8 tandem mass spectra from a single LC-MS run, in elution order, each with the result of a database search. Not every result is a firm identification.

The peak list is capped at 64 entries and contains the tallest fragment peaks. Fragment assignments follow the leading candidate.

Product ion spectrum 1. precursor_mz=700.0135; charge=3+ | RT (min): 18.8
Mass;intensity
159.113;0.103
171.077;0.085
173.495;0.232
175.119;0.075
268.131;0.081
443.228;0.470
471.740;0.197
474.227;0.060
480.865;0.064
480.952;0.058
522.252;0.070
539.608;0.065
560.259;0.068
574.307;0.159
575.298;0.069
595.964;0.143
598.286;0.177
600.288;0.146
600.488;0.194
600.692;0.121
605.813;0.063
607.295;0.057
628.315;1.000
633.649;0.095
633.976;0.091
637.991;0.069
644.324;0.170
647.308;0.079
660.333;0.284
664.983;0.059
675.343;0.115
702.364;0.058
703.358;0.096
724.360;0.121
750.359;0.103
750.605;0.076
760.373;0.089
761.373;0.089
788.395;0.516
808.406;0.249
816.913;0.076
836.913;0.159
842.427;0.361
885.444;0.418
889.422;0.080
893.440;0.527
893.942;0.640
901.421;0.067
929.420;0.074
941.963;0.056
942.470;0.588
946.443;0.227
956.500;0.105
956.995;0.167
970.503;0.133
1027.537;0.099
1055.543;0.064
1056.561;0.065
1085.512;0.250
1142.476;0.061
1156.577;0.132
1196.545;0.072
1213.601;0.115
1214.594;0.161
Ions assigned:
- y1 +R, 175.119
- y6, 675.343
- y7 +P[+15.9949], 788.395
- y8 +P, 885.444
- y8^2, 443.228
- y9 +G, 942.470
- y9^2, 471.740
- y10 +I, 1055.543
- y19^2, 956.500
- b8, 761.373
- b9 +Q, 889.422
- b10 +G, 946.443
- b11^2 +P, 522.252
- b12 +I, 1156.577
- b13 +G, 1213.601
- b13^2, 607.295
- y13-H2O^2, 660.333
- b10-NH3, 929.420
- b14-NH3^2, 647.308
- b15-H2O^2, 703.358
- int P[+15.9949]GP, 268.131
- int P[+15.9949]GPHGI, 575.298
- y19^2 M+1, 956.995
- b13 M+1, 1214.594
Putative IDs:
1) GEP[+15.9949]GPHGIQGPIGPP[+15.9949]GEEGKR | medium, 70%

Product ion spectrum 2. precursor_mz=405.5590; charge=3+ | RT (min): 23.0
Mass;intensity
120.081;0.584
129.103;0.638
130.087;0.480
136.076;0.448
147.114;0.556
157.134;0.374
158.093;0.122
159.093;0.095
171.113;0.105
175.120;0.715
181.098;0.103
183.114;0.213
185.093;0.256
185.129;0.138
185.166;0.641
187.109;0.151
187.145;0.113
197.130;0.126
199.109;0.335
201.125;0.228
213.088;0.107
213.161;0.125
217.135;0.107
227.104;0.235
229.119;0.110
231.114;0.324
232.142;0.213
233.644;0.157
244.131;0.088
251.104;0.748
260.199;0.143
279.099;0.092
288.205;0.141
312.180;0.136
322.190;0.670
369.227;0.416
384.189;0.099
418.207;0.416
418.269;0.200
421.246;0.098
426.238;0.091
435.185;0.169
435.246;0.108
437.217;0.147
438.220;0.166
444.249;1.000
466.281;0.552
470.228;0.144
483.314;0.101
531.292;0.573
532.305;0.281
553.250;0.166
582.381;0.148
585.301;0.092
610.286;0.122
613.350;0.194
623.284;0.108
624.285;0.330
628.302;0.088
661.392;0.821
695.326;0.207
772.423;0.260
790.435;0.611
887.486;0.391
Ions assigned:
- y1 +K, 147.114
- y2 +I, 260.199
- y4 +GT, 418.269
- y6 +GK[+58.0055], 661.392
- y7 +E, 790.435
- y8 +P, 887.486
- y8^2, 444.249
- b2 +VL, 213.161
- y1-H2O, 129.103
- y1-NH3, 130.087
- y4-NH3^2, 201.125
- y7-H2O, 772.423
- y8-H2O^2, 435.246
- a2, 185.166
- int PEGK[+58.0055], 470.228
Putative IDs:
1) VLDPEGK[+58.0055]GTIK | medium, 75%

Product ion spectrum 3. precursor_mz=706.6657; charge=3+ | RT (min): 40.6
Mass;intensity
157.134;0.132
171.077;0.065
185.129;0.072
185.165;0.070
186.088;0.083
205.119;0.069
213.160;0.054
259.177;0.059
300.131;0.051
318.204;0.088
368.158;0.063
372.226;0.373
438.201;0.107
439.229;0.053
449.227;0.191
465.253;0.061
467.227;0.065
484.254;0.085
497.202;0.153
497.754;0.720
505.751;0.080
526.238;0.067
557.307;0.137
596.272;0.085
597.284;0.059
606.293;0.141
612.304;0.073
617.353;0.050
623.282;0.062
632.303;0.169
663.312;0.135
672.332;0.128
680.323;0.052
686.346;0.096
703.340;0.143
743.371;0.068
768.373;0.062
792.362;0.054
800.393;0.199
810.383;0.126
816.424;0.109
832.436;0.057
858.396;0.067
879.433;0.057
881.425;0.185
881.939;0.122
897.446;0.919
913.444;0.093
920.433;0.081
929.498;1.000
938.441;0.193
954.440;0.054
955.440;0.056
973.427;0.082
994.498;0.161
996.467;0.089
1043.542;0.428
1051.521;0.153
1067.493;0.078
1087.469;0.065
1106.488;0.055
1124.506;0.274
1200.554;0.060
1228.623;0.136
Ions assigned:
- y4, 372.226
- y6 +GQ, 557.307
- y7 +D, 672.332
- y8 +A, 743.371
- y9 +G, 800.393
- y10 +P, 897.446
- y10^2, 449.227
- y11 +P, 994.498
- y11^2, 497.754
- y12 +G, 1051.521
- b9, 792.362
- b12 +GFA, 1067.493
- b13 +G, 1124.506
- y10-H2O, 879.433
- b13-H2O, 1106.488
- int P[+15.9949]G, 171.077
- int GQ, 186.088
- int P[+15.9949]GPP[+15.9949]G, 438.201
Putative IDs:
1) GEP[+15.9949]GPP[+15.9949]GPAGFAGPPGADGQPGAK | very low, 30%

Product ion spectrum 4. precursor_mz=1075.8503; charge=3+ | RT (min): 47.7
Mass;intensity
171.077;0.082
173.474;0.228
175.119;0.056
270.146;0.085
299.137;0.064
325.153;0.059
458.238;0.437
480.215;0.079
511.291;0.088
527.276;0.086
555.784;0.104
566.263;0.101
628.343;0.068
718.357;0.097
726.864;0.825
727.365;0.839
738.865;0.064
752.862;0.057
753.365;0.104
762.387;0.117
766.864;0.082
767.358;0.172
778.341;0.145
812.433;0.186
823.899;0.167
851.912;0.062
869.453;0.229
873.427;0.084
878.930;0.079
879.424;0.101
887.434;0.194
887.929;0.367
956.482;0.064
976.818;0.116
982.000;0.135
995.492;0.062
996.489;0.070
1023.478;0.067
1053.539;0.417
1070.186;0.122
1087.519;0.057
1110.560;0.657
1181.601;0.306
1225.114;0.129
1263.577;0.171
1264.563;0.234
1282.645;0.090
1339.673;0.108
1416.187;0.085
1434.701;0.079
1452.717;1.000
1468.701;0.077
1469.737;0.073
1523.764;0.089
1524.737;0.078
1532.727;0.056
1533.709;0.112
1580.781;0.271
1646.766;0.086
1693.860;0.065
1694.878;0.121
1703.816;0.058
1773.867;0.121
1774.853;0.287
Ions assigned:
- y1 +R, 175.119
- y4 +PGE, 458.238
- y6 +GL, 628.343
- y8 +PS, 812.433
- y9 +G, 869.453
- y10 +S, 956.482
- y11 +P, 1053.539
- y11^2, 527.276
- y12 +G, 1110.560
- y12^2, 555.784
- y13 +A, 1181.601
- y14 +T, 1282.645
- y15 +G, 1339.673
- y16 +P[+15.9949], 1452.717
- y16^2, 726.864
- y17 +A, 1523.764
- y17^2, 762.387
- y18 +G, 1580.781
- y19 +L, 1693.860
- y22^2 +P[+15.9949]GV, 982.000
- y33^3, 995.492
- b4, 299.137
- b7 +PP[+15.9949]G, 566.263
- b9 +PD, 778.341
- b14, 1263.577
- b17 +P[+15.9949]GV, 1532.727
- b17^2, 766.864
- b19^2 +LG, 851.912
- b20 +A, 1773.867
- b20^2, 887.434
- y16-H2O, 1434.701
- y16-NH3^2, 718.357
- y17-H2O^2, 753.365
- b20-NH3^2, 878.930
- precursor-NH3^3, 1070.186
- int P[+15.9949]G, 171.077
- int P[+15.9949]GV, 270.146
- int GPP[+15.9949]G, 325.153
- int PP[+15.9949]GPD, 480.215
- int P[+15.9949]GVLGA, 511.291
- y16^2 M+1, 727.365
- b20-NH3^2 M+1, 879.424
- b20^2 M+1, 887.929
- y19 M+1, 1694.878
Putative IDs:
1) GPSGPP[+15.9949]GPDGNKGEP[+15.9949]GVLGAP[+15.9949]GTAGPSGPSGLPGER | medium, 65%

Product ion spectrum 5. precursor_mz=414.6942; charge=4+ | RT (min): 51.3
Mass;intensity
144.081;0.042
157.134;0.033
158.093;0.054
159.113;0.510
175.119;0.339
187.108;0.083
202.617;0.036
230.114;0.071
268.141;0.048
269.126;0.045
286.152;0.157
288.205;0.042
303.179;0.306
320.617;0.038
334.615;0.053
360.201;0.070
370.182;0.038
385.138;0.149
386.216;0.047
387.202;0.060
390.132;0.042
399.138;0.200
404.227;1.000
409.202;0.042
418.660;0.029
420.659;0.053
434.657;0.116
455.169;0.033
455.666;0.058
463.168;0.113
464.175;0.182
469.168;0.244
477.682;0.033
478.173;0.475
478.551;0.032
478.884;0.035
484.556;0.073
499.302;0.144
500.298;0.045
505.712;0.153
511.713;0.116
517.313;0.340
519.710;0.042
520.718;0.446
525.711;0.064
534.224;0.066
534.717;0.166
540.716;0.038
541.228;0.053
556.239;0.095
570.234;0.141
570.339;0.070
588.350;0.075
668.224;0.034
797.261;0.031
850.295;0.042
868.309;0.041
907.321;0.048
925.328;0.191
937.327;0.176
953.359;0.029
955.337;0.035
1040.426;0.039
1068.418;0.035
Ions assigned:
- y1 +R, 175.119
- y2 +Q, 303.179
- y3 +T, 404.227
- y3^2, 202.617
- y4 +L, 517.313
- y5 +A, 588.350
- b2 +SV, 187.108
- b6, 668.224
- b7 +E, 797.261
- b8 +A, 868.309
- b9 +S, 955.337
- b10 +L, 1068.418
- y1-NH3, 158.093
- y2-NH3, 286.152
- y3-H2O, 386.216
- y3-NH3, 387.202
- y4-H2O, 499.302
- y5-H2O, 570.339
- b8-H2O, 850.295
- b9-H2O, 937.327
- a2, 159.113
- a10, 1040.426
- int TQ, 230.114
Putative IDs:
1) SVEDAQEASLALTQR and a calcium ion in place of two protons (+37.947 Da), position not fixed by the fragments | fairly high, 90%

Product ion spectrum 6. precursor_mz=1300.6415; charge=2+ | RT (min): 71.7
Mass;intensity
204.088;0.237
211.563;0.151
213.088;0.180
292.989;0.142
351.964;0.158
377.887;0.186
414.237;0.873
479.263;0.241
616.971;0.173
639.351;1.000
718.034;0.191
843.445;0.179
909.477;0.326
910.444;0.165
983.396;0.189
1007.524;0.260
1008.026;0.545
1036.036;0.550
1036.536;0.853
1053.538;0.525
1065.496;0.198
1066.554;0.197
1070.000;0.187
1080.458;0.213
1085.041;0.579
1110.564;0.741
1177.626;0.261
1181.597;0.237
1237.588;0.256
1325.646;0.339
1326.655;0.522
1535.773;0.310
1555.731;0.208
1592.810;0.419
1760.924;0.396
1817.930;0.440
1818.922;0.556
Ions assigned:
- y4, 414.237
- y7 +PGA, 639.351
- y9 +GF, 843.445
- y11 +PP[+15.9949], 1053.538
- y12 +G, 1110.564
- y13 +A, 1181.597
- y15 +GS, 1325.646
- y17 +PI, 1535.773
- y18 +G, 1592.810
- y20 +PA, 1760.924
- y21 +G, 1817.930
- y21^2, 909.477
- y23^2 +PV, 1007.524
- y24^2 +G, 1036.036
- b13, 1065.496
- int PVGPAG, 479.263
- y23^2 M+1, 1008.026
- y24^2 M+1, 1036.536
- y15 M+1, 1326.655
- y21 M+1, 1818.922
Putative IDs:
1) GNDGSVGPVGPAGPIGSAGPP[+15.9949]GFPGAP[+15.9949]GPK | very low, 35%

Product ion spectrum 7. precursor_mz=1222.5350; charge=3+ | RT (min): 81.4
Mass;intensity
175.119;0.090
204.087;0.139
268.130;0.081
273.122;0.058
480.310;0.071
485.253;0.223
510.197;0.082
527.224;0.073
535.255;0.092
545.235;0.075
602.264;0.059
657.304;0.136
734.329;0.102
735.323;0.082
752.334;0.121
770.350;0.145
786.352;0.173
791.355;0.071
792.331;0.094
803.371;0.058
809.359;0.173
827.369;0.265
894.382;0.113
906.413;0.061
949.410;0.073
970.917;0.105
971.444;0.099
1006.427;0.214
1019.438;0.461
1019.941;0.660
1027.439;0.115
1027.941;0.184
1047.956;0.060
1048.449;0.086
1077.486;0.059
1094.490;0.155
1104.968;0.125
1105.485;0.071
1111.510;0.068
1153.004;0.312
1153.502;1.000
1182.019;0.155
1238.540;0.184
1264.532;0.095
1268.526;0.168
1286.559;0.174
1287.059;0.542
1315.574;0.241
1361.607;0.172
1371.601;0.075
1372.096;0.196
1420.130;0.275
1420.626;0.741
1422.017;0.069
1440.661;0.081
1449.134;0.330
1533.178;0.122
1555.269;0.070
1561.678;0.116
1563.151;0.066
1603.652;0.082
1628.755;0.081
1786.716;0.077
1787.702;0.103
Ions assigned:
- y1 +R, 175.119
- y3 +FY, 485.253
- y5 +GD, 657.304
- y6 +E, 786.352
- y7 +Y, 949.410
- y8 +G, 1006.427
- y9 +F, 1153.502
- y10 +D, 1268.526
- y16, 1786.716
- y18^2 +PG, 970.917
- y19^2 +P, 1019.438
- y20^2 +G, 1047.956
- y22^2 +PP[+15.9949], 1153.004
- y25^2 +PP[+15.9949]G, 1286.559
- y27^2 +P[+15.9949]G, 1371.601
- y28^2 +P, 1420.130
- b3 +GSQ, 273.122
- b6 +GSQ, 545.235
- b7 +G, 602.264
- b9 +PA, 770.350
- b10 +G, 827.369
- b13 +PP[+15.9949]G, 1094.490
- b16 +PP[+15.9949]G, 1361.607
- b19 +PP[+15.9949]G, 1628.755
- b6-H2O, 527.224
- b9-H2O, 752.334
- b10-H2O, 809.359
- b11-H2O, 906.413
- b13-NH3, 1077.486
- b17-H2O, 1440.661
- int GPP[+15.9949], 268.130
- int PP[+15.9949]GPP[+15.9949]G, 535.255
- y19^2 M+1, 1019.941
- y20^2 M+1, 1048.449
- y27^2 M+1, 1372.096
- y28^2 M+1, 1420.626
Putative IDs:
1) GSQGSQGPAGPP[+15.9949]GPP[+15.9949]GPP[+15.9949]GPPGPSGGGYDFGYEGDFYR | medium, 65%

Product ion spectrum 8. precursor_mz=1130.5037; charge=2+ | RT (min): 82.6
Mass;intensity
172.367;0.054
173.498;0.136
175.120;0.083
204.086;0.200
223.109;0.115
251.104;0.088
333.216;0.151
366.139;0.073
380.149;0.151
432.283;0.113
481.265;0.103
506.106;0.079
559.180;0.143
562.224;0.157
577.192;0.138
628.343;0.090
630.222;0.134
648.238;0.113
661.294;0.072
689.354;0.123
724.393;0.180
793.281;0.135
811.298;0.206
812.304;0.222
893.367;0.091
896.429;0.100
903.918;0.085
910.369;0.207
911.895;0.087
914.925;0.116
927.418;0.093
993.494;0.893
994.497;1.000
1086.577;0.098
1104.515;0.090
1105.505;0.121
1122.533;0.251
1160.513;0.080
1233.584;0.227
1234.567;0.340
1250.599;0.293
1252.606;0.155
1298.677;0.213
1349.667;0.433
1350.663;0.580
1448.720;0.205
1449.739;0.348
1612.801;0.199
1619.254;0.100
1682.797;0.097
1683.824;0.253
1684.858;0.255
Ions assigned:
- y3 +SVK, 333.216
- y4 +V, 432.283
- y6 +YE, 724.393
- y8 +GD, 896.429
- y9 +P, 993.494
- y10 +E, 1122.533
- y11 +Q, 1250.599
- y12 +V, 1349.667
- y13 +V, 1448.720
- b6, 577.192
- b7 +A, 648.238
- b8 +Y, 811.298
- b9 +V, 910.369
- y10-H2O, 1104.515
- y10-NH3, 1105.505
- y11-NH3, 1233.584
- b6-H2O, 559.180
- b7-H2O, 630.222
- b8-H2O, 793.281
- b8 M+1, 812.304
- y9 M+1, 994.497
- y12 M+1, 1350.663
Putative IDs:
1) DGSC[+58.0055]GVAYVVQEPGDYEVSVK as its M+1 isotope | very low, 30%
2) DGSC[+58.0055]GVAYVVQ[+0.9840]EPGDYEVSVK | very low, 20%
A deamidated peptide is hard to tell from a heavier isotope of the unmodified one.

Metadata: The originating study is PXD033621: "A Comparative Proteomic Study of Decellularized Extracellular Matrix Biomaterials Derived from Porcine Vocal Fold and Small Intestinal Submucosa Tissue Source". This sample is of Sus scrofa origin. Recorded for this sample: material: vocal fold; treatment: decellularized. Digestion protease: trypsin. Data were collected on Orbitrap Fusion.